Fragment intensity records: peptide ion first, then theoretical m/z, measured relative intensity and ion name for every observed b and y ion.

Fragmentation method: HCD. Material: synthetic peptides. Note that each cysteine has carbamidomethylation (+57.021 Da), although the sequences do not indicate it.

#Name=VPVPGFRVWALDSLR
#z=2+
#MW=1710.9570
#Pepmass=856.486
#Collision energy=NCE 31
Peak m/z, Relative intensity %, assignment
175.119, 34, y(1)
197.128, 32, b(2)
288.203, 4, y(2)
296.197, 11, b(3)
375.235, 100, y(3)
393.250, 1, b(4)
490.262, 4, y(4)
603.346, 2, y(5)
669.372, 2, b(12)²⁺
674.383, 2, y(6)
708.891, 24, y(12)²⁺
712.888, 2, b(13)²⁺
753.441, 3, b(7)
758.425, 3, y(13)²⁺
769.430, 1, b(14)²⁺
806.952, 11, y(14)²⁺
860.462, 7, y(7)
959.531, 7, y(8)
1109.625, 1, b(10)
1222.709, 2, b(11)
1337.736, 45, b(12)
1416.775, 1, y(12)
1424.769, 2, b(13)
1537.853, 6, b(14)
END

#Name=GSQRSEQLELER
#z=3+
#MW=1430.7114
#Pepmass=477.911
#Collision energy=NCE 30
Peak m/z, Relative intensity %, assignment
145.061, 13, b(2)
175.119, 30, y(1)
304.162, 14, y(2)
323.151, 9, b(6)²⁺
330.190, 3, y(5)²⁺
387.180, 11, b(7)²⁺
417.246, 61, y(3)
429.220, 7, b(4)
443.723, 3, b(8)²⁺
516.253, 4, b(5)
546.288, 100, y(4)
580.307, 14, y(9)²⁺
629.307, 4, b(11)²⁺
644.336, 29, y(10)²⁺
645.295, 32, b(6)
659.372, 64, y(5)
773.354, 42, b(7)
787.431, 10, y(6)
886.438, 8, b(8)
1015.480, 2, b(9)
END

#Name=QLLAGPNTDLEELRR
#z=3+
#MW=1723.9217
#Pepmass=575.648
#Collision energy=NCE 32
Peak m/z, Relative intensity %, assignment
175.119, 10, y(1)
222.656, 2, y(3)²⁺
242.150, 12, b(2)
287.177, 1, y(4)²⁺
331.220, 1, y(2)
351.698, 1, y(5)²⁺
355.234, 6, b(3)
408.240, 18, y(6)²⁺
426.271, 1, b(4)
444.304, 3, y(3)
465.754, 2, y(7)²⁺
516.278, 4, y(8)²⁺
573.299, 4, y(9)²⁺
621.826, 32, y(10)²⁺
650.336, 100, y(11)²⁺
685.855, 100, y(12)²⁺
702.389, 1, y(5)
742.397, 88, y(13)²⁺
775.912, 1, b(14)²⁺
795.436, 1, b(8)
798.939, 7, y(14)²⁺
815.473, 6, y(6)
930.500, 1, y(7)
1031.548, 1, y(8)
1242.644, 1, y(10)
END

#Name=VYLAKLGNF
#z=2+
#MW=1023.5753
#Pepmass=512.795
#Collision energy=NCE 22
Peak m/z, Relative intensity %, assignment
166.086, 5, y(1)
263.139, 100, b(2)
280.129, 1, y(2)
337.151, 1, y(3)
376.223, 17, b(3)
381.729, 8, y(7)²⁺
430.255, 1, b(8)²⁺
447.260, 4, b(4)
450.235, 3, y(4)
463.261, 11, y(8)²⁺
575.355, 1, b(5)
578.330, 9, y(5)
649.367, 36, y(6)
688.439, 1, b(6)
762.451, 90, y(7)
859.504, 2, b(8)
925.514, 11, y(8)
END

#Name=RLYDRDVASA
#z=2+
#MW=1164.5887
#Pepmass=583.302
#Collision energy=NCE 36
Peak m/z, Relative intensity %, assignment
177.087, 32, y(2)
248.124, 2, y(3)
270.192, 3, b(2)
352.696, 11, b(5)²⁺
410.209, 72, b(6)²⁺
433.256, 4, b(3)
459.743, 8, b(7)²⁺
495.262, 12, b(8)²⁺
538.778, 16, b(9)²⁺
548.283, 100, b(4)
618.321, 38, y(6)
733.348, 9, y(7)
896.411, 24, y(8)
1009.495, 21, y(9)
END

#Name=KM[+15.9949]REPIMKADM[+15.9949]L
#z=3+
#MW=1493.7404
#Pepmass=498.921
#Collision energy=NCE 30
Peak m/z, Relative intensity %, assignment
132.102, 100, y(1)
276.138, 22, b(2)
279.137, 40, y(2)
281.144, 58, b(4)²⁺
329.671, 12, b(5)²⁺
386.213, 45, b(6)²⁺
419.214, 13, y(7)²⁺
451.733, 11, b(7)²⁺
467.740, 15, y(8)²⁺
515.780, 17, b(8)²⁺
551.299, 19, b(9)²⁺
608.812, 85, b(10)²⁺
610.312, 15, y(10)²⁺
682.330, 65, b(11)²⁺
683.830, 71, y(11)²⁺
724.337, 48, y(6)
902.459, 12, b(7)
934.474, 19, y(8)
END

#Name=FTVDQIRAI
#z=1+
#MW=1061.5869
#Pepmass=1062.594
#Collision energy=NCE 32
Peak m/z, Relative intensity %, assignment
249.123, 5, b(2)
359.240, 6, y(3)
463.219, 7, b(4)
472.324, 5, y(4)
591.277, 14, b(5)
600.383, 100, y(5)
704.361, 6, b(6)
715.410, 5, y(6)
860.462, 24, b(7)
931.500, 9, b(8)
END

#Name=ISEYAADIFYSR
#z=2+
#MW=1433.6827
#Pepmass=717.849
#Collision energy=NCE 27
Peak m/z, Relative intensity %, assignment
175.119, 5, y(1)
201.123, 30, b(2)
262.151, 13, y(2)
330.166, 27, b(3)
425.214, 24, y(3)
436.219, 1, y(7)²⁺
471.738, 1, y(8)²⁺
493.229, 10, b(4)
553.269, 6, y(9)²⁺
564.266, 7, b(5)
572.283, 52, y(4)
617.791, 2, y(10)²⁺
635.304, 3, b(6)
661.307, 1, y(11)²⁺
685.367, 39, y(5)
750.330, 7, b(7)
800.394, 59, y(6)
863.415, 2, b(8)
871.431, 98, y(7)
942.468, 100, y(8)
1010.483, 1, b(9)
1105.531, 59, y(9)
1234.574, 29, y(10)
1321.606, 32, y(11)
END

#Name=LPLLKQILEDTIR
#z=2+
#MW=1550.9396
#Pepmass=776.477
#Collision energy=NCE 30
Peak m/z, Relative intensity %, assignment
175.119, 12, y(1)
211.144, 36, b(2)
324.228, 79, b(3)
389.251, 21, y(3)
437.312, 28, b(4)
558.325, 38, y(9)²⁺
693.466, 24, b(6)
719.935, 100, y(12)²⁺
746.404, 35, y(6)
859.488, 61, y(7)
987.547, 78, y(8)
1115.642, 69, y(9)
END

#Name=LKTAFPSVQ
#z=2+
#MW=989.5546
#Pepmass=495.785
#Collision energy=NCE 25
Peak m/z, Relative intensity %, assignment
147.076, 100, y(1)
242.186, 10, b(2)
246.145, 20, y(2)
329.700, 1, b(6)²⁺
333.177, 3, y(3)
343.234, 2, b(3)
373.216, 2, b(7)²⁺
414.271, 8, b(4)
422.750, 2, b(8)²⁺
430.230, 88, y(4)
561.340, 45, b(5)
577.298, 17, y(5)
648.335, 1, y(6)
658.392, 5, b(6)
745.424, 20, b(7)
749.383, 6, y(7)
844.493, 68, b(8)
877.478, 4, y(8)
END

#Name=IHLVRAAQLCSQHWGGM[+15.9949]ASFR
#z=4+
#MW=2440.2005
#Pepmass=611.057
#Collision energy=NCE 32
Peak m/z, Relative intensity %, assignment
175.119, 19, y(1)
251.150, 100, b(2)
310.206, 3, b(5)²⁺
322.187, 5, y(2)
364.234, 16, b(3)
381.243, 3, b(7)²⁺
409.219, 4, y(3)
445.272, 15, b(8)²⁺
464.211, 8, y(8)²⁺
480.257, 12, y(4)
501.814, 5, b(9)²⁺
505.605, 6, b(13)³⁺
532.740, 16, y(9)²⁺
581.829, 5, b(10)²⁺
605.646, 9, b(16)³⁺
625.345, 4, b(11)²⁺
627.292, 3, y(5)
660.309, 4, y(17)³⁺
678.337, 24, b(18)³⁺
684.313, 10, y(6)
689.375, 8, b(12)²⁺
693.332, 21, y(18)³⁺
707.347, 4, b(19)³⁺
720.301, 4, y(12)²⁺
731.026, 73, y(19)³⁺
741.335, 60, y(7)
756.370, 9, b(20)³⁺
757.904, 8, b(13)²⁺
776.713, 11, y(20)³⁺
889.537, 7, b(8)
927.414, 29, y(8)
1064.473, 4, y(9)
1377.742, 3, b(12)
END

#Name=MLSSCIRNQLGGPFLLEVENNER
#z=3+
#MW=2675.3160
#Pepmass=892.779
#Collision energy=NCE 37
Peak m/z, Relative intensity %, assignment
175.119, 71, y(1)
245.132, 67, b(2)
304.162, 13, y(2)
418.204, 19, y(3)
532.247, 68, y(4)
661.290, 52, y(5)
760.358, 77, y(6)
889.401, 93, y(7)
1002.485, 100, y(8)
1090.513, 16, b(9)
1115.569, 45, y(9)
1129.571, 12, y(19)²⁺
1130.067, 11, b(20)²⁺
1203.597, 22, b(10)
1216.603, 37, y(21)²⁺
1260.619, 23, b(11)
1262.638, 22, y(10)
1317.640, 51, b(12)
1473.733, 22, y(13)
END

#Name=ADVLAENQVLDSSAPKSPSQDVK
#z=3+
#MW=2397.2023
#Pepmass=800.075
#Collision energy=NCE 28
Peak m/z, Relative intensity %, assignment
147.113, 7, y(1)
187.071, 11, b(2)
246.181, 23, y(2)
286.140, 100, b(3)
361.208, 3, y(3)
399.224, 27, b(4)
470.261, 15, b(5)
489.267, 2, y(4)
493.269, 5, y(9)²⁺
528.788, 2, y(10)²⁺
572.304, 1, y(11)²⁺
599.304, 7, b(6)
615.820, 7, y(12)²⁺
673.333, 23, y(13)²⁺
673.352, 23, y(6)
713.346, 2, b(7)
729.875, 22, y(14)²⁺
760.384, 11, y(7)
779.410, 27, y(15)²⁺
841.405, 3, b(8)
843.439, 15, y(16)²⁺
888.479, 2, y(8)
900.460, 44, y(17)²⁺
940.473, 3, b(9)
964.982, 57, y(18)²⁺
985.531, 26, y(9)
1000.500, 99, y(19)²⁺
1056.568, 7, y(10)
1057.042, 29, y(20)²⁺
1106.576, 3, y(21)²⁺
1143.600, 4, y(11)
1230.632, 9, y(12)
1345.659, 7, y(13)
1458.743, 7, y(14)
END